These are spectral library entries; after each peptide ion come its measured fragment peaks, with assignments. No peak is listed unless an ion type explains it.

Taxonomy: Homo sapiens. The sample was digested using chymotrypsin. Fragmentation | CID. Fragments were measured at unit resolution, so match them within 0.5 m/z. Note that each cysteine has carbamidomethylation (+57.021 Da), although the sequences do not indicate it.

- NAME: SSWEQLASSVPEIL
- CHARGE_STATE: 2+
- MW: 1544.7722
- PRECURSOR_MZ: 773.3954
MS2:
471.30; 100 "y4" | 472.27; 37 "y4 iso1" | 570.37; 23 "y5" | 571.39; 11 "y5 iso1"
618.22; 11 "b5" | 657.43; 17 "y6" | 713.29; 7 "b6-H2O" | 731.34; 29 "b6"
732.31; 18 "b6 iso1" | 744.44; 94 "y7" | 745.43; 55 "y7 iso1" | 764.35; 8 "prec-H2O++"
784.30; 13 "b7-H2O" | 785.31; 13 "b7-NH3" | 802.41; 69 "b7" | 803.38; 41 "b7 iso1"
815.46; 30 "y8" | 816.48; 18 "y8 iso1" | 871.38; 5 "b8-H2O" | 889.37; 23 "b8"
928.56; 14 "y9" | 929.55; 11 "y9 iso1" | 958.38; 8 "b9-H2O" | 976.40; 20 "b9"
1039.54; 8 "y10-NH3" | 1056.56; 6 "y10" | 1057.49; 62 "b10-H2O" | 1075.52; 51 "b10"
1076.52; 43 "b10 iso1" | 1301.63; 5 "b12"
How sure: 99%

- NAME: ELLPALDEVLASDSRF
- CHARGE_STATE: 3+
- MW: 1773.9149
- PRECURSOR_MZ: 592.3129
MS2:
409.20; 4 "y3" | 410.21; 2 "y3 iso1" | 524.34; 9 "y4 or b5" | 547.43; 10 "b10++"
582.97; 20 "b11++" | 611.28; 9 "y5" | 682.36; 9 "y6" | 683.32; 3 "y6 iso1"
710.54; 16 "y13++" | 796.69; 14 "b15-H2O++" | 805.68; 100 "b15++" | 980.47; 3 "b9"
981.53; 2 "b9 iso1"
How sure: 99%

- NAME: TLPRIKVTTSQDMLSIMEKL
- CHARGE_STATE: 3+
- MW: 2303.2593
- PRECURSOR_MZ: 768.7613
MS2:
520.27; 15 "y4" | 671.05; 29 "b12++" | 709.56; 8 "b6" | 720.44; 27 "y6"
721.38; 11 "y6 iso1" | 792.91; 9 "b14++" | 808.59; 12 "b7" | 809.54; 8 "b7 iso1"
833.54; 15 "y7" | 836.58; 25 "b15++" | 909.63; 10 "b8" | 958.76; 29 "b17++"
1023.31; 100 "b18++" | 1045.81; 24 "y18++" | 1079.56; 14 "y9"
How sure: 99%